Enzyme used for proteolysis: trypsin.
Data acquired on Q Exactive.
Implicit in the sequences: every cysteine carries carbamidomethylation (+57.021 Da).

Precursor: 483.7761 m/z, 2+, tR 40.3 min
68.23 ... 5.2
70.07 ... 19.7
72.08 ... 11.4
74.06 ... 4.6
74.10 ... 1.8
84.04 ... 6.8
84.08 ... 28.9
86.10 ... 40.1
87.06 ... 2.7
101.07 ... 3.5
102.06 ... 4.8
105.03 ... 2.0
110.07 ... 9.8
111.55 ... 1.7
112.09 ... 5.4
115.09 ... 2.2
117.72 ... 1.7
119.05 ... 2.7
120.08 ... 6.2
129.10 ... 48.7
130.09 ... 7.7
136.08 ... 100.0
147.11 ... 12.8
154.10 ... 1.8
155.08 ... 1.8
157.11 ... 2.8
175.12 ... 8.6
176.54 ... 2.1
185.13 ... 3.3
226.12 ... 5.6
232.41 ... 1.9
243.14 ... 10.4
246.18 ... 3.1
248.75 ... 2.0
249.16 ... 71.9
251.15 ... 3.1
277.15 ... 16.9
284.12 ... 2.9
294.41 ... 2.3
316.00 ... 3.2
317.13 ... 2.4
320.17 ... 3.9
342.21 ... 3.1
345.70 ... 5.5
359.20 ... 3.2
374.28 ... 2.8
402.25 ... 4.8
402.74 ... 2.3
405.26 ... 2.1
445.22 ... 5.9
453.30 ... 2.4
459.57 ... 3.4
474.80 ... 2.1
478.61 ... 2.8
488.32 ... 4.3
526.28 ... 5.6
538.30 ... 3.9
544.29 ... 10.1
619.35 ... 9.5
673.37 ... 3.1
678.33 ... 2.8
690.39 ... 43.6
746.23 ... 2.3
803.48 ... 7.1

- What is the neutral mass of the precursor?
  A neutral mass of 965.538 Da follows from (m/z − 1.00728) × 2.

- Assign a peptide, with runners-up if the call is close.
  YLAMNKVK
Probability correct: 99%

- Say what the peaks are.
  72.08  Imm-V
84.08  Imm-K-NH3
86.10  Imm-L/I
87.06  Imm-N
129.10  y1-H2O
130.09  y1-NH3
136.08  Imm-Y
147.11  y1
185.13  internal-LA
243.14  internal-NK
246.18  y2
249.16  a2
277.15  b2
317.13  internal-AMN
342.21  internal-NKV
345.70  y6++
374.28  y3
402.25  y7++
445.22  internal-AMNK
488.32  y4
619.35  y5
673.37  y6-NH3
690.39  y6
803.48  y7

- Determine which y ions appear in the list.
  y1, y2, y3, y4, y5, y6 and y7.

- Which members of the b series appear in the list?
  b2.

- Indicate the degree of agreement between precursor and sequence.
  The computed m/z is 483.7757; the error is therefore +0.9 ppm.